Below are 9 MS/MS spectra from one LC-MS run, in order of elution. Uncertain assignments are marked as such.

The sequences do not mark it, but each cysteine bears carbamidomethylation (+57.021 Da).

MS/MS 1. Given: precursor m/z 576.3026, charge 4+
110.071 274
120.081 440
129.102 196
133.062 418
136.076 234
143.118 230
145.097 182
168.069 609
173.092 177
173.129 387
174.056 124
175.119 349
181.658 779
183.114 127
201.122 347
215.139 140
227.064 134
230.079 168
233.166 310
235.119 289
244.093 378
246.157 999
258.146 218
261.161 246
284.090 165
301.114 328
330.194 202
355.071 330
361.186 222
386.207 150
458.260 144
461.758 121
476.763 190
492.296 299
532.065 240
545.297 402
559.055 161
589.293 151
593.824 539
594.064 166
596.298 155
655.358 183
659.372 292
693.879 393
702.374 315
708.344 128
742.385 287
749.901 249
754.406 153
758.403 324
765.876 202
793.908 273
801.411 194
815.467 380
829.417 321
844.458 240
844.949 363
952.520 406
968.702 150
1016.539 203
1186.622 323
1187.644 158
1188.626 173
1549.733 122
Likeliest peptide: DQGISITAEVTPHHLLLDDAR with an M+1 precursor 99%
Identified fragments:
- 110.071: imm(H)
- 145.097: int(TA-CO)
- 173.092: int(TA)
- 173.129: int(IS-CO)
- 175.119: y1
- 183.114: int(IS-H2O)
- 201.122: int(IS)
- 215.139: int(IT)
- 227.064: b2-NH3
- 235.119: int(PH)
- 244.093: b2
- 246.157: y2
- 258.146: int(GIS)
- 284.090: b3-NH3
- 301.114: b3
- 361.186: y3
- 386.207: int(QGIS)
- 476.763: y8²⁺
- 545.297: y9²⁺
- 589.293: y5
- 593.824: y10²⁺
- 596.298: b6-H2O
- 693.879: y12²⁺
- 702.374: y6
- 749.901: y13-NH3²⁺
- 758.403: y13²⁺
- 793.908: y14²⁺
- 815.467: y7
- 844.458: y15²⁺
- 952.520: y8
- 1186.622: y10

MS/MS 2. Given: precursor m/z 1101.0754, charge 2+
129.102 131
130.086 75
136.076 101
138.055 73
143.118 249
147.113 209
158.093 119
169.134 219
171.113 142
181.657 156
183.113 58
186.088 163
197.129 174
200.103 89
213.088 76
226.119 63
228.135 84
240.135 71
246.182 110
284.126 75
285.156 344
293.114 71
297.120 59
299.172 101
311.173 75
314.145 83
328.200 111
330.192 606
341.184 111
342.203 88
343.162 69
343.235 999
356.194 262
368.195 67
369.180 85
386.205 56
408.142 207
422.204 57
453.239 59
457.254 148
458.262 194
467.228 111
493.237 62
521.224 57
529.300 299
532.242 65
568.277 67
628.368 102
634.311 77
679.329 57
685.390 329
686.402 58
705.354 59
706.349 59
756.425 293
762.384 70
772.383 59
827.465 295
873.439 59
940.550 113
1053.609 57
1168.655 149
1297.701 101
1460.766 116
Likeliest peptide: GLNAQTGVYEDLLAAGVADPVK 99%
Identified fragments:
- 129.102: y1-H2O
- 130.086: y1-NH3
- 136.076: imm(Y)
- 143.118: a2
- 147.113: y1
- 158.093: int(NA-CO)
- 169.134: int(PV-CO)
- 171.113: b2
- 186.088: int(NA)
- 197.129: int(PV)
- 200.103: int(AQ)
- 213.088: int(DP)
- 228.135: int(LN)
- 246.182: y2
- 284.126: int(ADP)
- 285.156: b3
- 293.114: int(YE)
- 299.172: int(LNA)
- 314.145: int(NAQ)
- 328.200: a4
- 342.203: int(DLL)
- 343.162: int(GVAD)
- 343.235: y3
- 356.194: b4
- 386.205: int(QTGV)
- 408.142: int(YED)
- 458.262: y4
- 467.228: b5-NH3
- 521.224: int(YEDL)
- 529.300: y5
- 568.277: b6-NH3
- 628.368: y6
- 685.390: y7
- 756.425: y8
- 827.465: y9
- 940.550: y10
- 1168.655: y12
- 1297.701: y13
- 1460.766: y14

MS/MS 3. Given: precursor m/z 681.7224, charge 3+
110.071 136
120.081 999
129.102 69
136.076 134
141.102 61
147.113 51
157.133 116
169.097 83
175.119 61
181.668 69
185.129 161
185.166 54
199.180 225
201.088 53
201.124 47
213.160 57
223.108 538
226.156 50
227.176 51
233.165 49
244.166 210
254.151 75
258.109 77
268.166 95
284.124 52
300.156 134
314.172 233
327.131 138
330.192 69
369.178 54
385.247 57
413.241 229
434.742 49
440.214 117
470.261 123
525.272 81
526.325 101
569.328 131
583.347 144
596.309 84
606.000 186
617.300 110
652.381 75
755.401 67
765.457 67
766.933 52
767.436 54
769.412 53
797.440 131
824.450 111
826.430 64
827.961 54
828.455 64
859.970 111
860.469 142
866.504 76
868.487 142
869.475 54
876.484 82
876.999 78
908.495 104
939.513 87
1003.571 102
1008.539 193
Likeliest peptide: LLPADGVM(+15.99)LLHTITGLHPK with an M+1 precursor 99%
Identified fragments:
- 110.071: imm(H)
- 129.102: y1-H2O
- 147.113: y1
- 199.180: a2
- 226.156: y2-H2O
- 227.176: b2
- 244.166: y2
- 606.000: y17³⁺
- 652.381: y6
- 765.457: y7
- 766.933: y14²⁺
- 767.436: y14²⁺ M+1
- 824.450: y15²⁺
- 859.970: y16²⁺
- 860.469: y16²⁺ M+1
- 866.504: y8
- 908.495: y17²⁺
- 939.513: b18-H2O²⁺
- 1003.571: y9

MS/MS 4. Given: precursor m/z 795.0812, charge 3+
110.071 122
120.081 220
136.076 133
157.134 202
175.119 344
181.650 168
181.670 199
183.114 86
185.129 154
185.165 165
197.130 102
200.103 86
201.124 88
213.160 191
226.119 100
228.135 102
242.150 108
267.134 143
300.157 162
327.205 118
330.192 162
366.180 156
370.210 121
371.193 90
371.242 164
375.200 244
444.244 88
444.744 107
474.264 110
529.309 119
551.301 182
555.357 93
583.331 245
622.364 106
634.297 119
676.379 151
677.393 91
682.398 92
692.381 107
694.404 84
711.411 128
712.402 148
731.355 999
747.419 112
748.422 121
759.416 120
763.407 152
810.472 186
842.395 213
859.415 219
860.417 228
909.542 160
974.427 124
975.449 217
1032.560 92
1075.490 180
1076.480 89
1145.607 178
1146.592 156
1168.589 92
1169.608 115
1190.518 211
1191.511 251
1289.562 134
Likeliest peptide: ALGELVQVVLAVDTDQPCVAER with an M+1 precursor 99%
Identified fragments:
- 157.134: a2
- 175.119: y1
- 185.129: b2
- 242.150: b3
- 300.157: int(LGE)
- 327.205: int(VQV)
- 366.180: y6²⁺
- 371.193: b4
- 375.200: y3
- 474.264: y4
- 634.297: y5
- 711.411: b7
- 731.355: y6
- 810.472: b8
- 842.395: y7-NH3
- 859.415: y7
- 860.417: y7 M+1
- 909.542: b9
- 974.427: y8
- 1075.490: y9
- 1190.518: y10
- 1191.511: y10 M+1
- 1289.562: y11

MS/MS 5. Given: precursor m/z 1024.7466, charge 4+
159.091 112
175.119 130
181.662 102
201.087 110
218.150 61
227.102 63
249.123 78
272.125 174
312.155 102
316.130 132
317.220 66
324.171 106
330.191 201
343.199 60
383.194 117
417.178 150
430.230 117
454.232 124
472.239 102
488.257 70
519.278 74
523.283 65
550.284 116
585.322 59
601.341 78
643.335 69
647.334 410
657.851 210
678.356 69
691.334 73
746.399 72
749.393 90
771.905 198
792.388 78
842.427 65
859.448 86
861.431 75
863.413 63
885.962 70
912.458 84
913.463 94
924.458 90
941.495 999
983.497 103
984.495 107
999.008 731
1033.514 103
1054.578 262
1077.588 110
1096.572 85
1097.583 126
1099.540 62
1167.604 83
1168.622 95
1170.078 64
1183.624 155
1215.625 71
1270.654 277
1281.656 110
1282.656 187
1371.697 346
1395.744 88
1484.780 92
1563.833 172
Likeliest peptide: ESLAAITTAQQLATELDDEYVSTEHVM(+15.99)VGLATGDSDVAK with an M+1 precursor 60% / something unlisted 40%
Identified fragments:
- 218.150: y2
- 312.155: b3-H2O
- 317.220: y3
- 383.194: b4-H2O
- 454.232: b5-H2O
- 472.239: b5
- 519.278: y5
- 585.322: b6
- 691.334: y7
- 792.388: y8
- 863.413: y9
- 1033.514: y11
- 1096.572: b11-H2O
- 1097.583: b11-H2O M+1
- 1215.625: y13-CH4SO
- 1281.656: b13-NH3
- 1282.656: b13-NH3 M+1

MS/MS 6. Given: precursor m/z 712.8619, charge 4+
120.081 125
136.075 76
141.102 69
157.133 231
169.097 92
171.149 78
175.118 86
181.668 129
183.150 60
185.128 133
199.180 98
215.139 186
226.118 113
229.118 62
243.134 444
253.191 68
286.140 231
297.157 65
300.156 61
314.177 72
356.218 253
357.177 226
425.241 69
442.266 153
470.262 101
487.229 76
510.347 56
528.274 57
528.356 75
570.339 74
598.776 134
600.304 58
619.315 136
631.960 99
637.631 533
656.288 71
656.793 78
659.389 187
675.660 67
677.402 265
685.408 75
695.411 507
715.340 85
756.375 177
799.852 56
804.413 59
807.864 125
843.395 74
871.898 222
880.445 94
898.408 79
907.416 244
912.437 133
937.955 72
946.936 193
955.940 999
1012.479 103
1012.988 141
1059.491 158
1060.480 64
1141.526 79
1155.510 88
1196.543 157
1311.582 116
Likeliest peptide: ALDGLLELLPAGAW(+3.99)LDHTSDHAQASSR 85% / something unlisted 15%
Identified fragments:
- 141.102: int(PA-CO)
- 157.133: a2
- 169.097: int(PA)
- 175.118: y1
- 185.128: b2
- 215.139: int(LE-CO)
- 226.118: int(PAG)
- 229.118: int(LD)
- 243.134: int(LE)
- 286.140: int(LDG)
- 297.157: int(PAGA)
- 300.156: b3
- 356.218: int(LLE)
- 357.177: b4
- 442.266: a5
- 470.262: b5
- 487.229: int(PAGAW(+3.99))
- 598.776: y11²⁺
- 619.315: y6
- 637.631: y18³⁺
- 656.288: y12²⁺
- 656.793: y12²⁺ M+1
- 756.375: y7
- 807.864: y14²⁺
- 843.395: y15²⁺
- 871.898: y16²⁺
- 898.408: y17-H2O²⁺
- 907.416: y17²⁺
- 946.936: y18-H2O²⁺
- 955.940: y18²⁺
- 1012.479: y19²⁺
- 1012.988: y19²⁺ M+1
- 1059.491: y10
- 1196.543: y11
- 1311.582: y12

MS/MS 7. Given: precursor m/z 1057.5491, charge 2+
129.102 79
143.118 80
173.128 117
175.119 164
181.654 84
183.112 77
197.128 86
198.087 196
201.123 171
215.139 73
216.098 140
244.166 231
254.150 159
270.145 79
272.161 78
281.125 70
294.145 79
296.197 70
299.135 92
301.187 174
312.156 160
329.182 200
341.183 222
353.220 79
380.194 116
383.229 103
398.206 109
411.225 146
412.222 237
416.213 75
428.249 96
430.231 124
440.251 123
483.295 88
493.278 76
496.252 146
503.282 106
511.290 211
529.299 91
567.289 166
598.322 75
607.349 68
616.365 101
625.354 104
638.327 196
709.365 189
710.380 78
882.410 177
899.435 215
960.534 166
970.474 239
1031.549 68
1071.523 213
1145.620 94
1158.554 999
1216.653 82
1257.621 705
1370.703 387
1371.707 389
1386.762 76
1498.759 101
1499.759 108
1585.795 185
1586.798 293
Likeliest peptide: ASGLTVSQLVSTAW(+3.99)AAASSFR 90%
Identified fragments:
- 173.128: int(TV-CO)
- 175.119: y1
- 183.112: int(TV-H2O)
- 197.128: int(LT-H2O)
- 198.087: b3-H2O
- 201.123: int(TV)
- 215.139: int(LT)
- 216.098: b3
- 254.150: int(GLT-H2O)
- 272.161: int(GLT)
- 301.187: a4
- 329.182: b4
- 412.222: b5-H2O
- 416.213: int(TVSQ)
- 428.249: int(VSQL)
- 430.231: b5
- 496.252: y4
- 511.290: b6-H2O
- 529.299: b6
- 567.289: y5
- 598.322: b7-H2O
- 638.327: y6
- 709.365: y7
- 882.410: y8-NH3
- 899.435: y8
- 970.474: y9
- 1071.523: y10
- 1158.554: y11
- 1257.621: y12
- 1370.703: y13
- 1371.707: y13 M+1
- 1498.759: y14
- 1499.759: y14 M+1
- 1585.795: y15
- 1586.798: y15 M+1

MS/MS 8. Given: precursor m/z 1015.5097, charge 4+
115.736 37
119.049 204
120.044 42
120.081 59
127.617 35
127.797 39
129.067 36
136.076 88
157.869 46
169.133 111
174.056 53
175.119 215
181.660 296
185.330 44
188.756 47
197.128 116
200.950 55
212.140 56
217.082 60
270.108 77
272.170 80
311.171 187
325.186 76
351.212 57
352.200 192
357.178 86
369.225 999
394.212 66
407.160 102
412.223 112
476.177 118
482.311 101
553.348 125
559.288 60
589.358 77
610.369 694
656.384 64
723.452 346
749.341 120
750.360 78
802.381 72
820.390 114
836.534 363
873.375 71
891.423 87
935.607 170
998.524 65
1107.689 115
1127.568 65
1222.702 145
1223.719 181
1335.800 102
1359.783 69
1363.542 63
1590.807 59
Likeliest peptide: DTW(+3.99)SALAAAGLDSVPVNTFSYYDQM(+15.99)LDTAVLLGALPPR 40% / something unlisted 60%
Identified fragments:
- 120.081: imm(F)
- 129.067: int(AG)
- 136.076: imm(Y)
- 169.133: int(VP-CO)
- 175.119: y1
- 197.128: int(VP)
- 217.082: b2
- 272.170: y2
- 311.171: int(PVN)
- 351.212: y3-H2O
- 352.200: y3-NH3
- 357.178: int(AGLD)
- 369.225: y3
- 407.160: b3
- 412.223: int(PVNT)
- 476.177: b4-H2O
- 482.311: y4
- 553.348: y5
- 559.288: int(PVNTF)
- 610.369: y6
- 723.452: y7
- 749.341: b7
- 802.381: b8-H2O
- 820.390: b8
- 836.534: y8
- 891.423: b9
- 935.607: y9
- 1107.689: y11
- 1222.702: y12
- 1335.800: y13

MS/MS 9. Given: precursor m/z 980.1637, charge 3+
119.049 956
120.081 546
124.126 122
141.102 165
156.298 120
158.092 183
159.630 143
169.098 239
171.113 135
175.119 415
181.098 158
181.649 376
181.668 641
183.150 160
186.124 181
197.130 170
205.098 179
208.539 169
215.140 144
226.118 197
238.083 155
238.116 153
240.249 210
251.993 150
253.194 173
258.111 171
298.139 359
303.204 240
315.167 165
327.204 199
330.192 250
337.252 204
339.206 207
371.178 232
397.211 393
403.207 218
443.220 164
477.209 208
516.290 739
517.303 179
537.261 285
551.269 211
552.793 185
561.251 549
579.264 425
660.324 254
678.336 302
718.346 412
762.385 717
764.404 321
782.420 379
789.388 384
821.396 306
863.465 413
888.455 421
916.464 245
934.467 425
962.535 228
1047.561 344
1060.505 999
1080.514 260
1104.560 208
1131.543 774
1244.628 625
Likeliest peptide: CPLTSYVLIGFSQGAVIAGDVASDIGNGR with an M+1 precursor 98%
Identified fragments:
- 120.081: imm(F)
- 158.092: y1-NH3
- 175.119: y1
- 371.178: b3
- 403.207: y4
- 516.290: y5
- 718.346: y7
- 789.388: y8
- 821.396: b7
- 888.455: y9
- 916.464: b8-H2O
- 934.467: b8
- 1047.561: b9
- 1060.505: y11
- 1131.543: y12
- 1244.628: y13

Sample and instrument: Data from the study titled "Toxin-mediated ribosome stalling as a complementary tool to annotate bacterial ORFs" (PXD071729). Sample source (organism): Mycobacterium tuberculosis H37Rv. The digestion used trypsin. Instrument | Orbitrap Eclipse.